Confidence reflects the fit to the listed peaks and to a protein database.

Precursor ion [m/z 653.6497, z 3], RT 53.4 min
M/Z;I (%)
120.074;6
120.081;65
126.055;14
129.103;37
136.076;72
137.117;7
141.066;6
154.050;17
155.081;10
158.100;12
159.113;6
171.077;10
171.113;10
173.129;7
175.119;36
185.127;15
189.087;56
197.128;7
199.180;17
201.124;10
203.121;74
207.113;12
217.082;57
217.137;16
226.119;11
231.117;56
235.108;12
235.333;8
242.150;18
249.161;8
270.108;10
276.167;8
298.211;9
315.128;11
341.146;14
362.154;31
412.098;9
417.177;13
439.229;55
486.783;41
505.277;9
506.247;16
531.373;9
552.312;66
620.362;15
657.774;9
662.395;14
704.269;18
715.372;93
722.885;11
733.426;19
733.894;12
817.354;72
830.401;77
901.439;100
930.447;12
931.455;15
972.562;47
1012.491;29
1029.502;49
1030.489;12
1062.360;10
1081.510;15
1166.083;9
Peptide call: SEEDKDIIQADYLYTR
How sure: 99%
Close rivals: none found
Modifications: none | Chemical formula: C85H131N21O32 | Calculated monoisotopic mass: 1957.9269 Da | Precursor mass error: +0.2 ppm | Bond coverage: 11 of 15 | Protein: Protein adenylyltransferase FICD (FICD, Q9BVA6) | Location: 150-165 | Measured neutral mass: 1957.927 Da
Fragment assignments: {"Imm-Y": 136.076, "y_1+": 175.119, "a_2+": 189.087, "b_2+": 217.082, "int(IQ)": 242.150, "y_2+": 276.167, "int(QAD)": 315.128, "y_3+": 439.229, "y_8-H2O++": 506.247, "y_4+": 552.312, "b_6+": 704.269, "y_5+": 715.372, "b_7+": 817.354, "y_6+": 830.401, "y_7+": 901.439, "b_8+": 930.447, "y_8+": 1029.502}

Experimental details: Organism of origin: Homo sapiens. Experimental condition: method: LC-MS/MS Q Exactive. Fragmentation used: HCD.